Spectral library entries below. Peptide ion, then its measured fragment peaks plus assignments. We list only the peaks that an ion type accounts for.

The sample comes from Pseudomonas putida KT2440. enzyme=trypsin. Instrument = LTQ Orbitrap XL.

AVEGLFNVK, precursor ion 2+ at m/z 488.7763
72.081  36 immonium V
86.097  15 immonium L/I
102.055  3 immonium E
120.081  8 immonium F
129.102  2 y_1-H2O
143.117  100 a_2
147.112  3 y_1
171.112  32 b_2
246.181  3 y_2
262.119  3 internal FN
300.154  3 b_3
343.196  2 y_3-NH3
360.222  6 y_3
507.291  9 y_4
677.397  14 y_6
788.430  6 y_7-H2O
806.437  31 y_7
Conf.: firm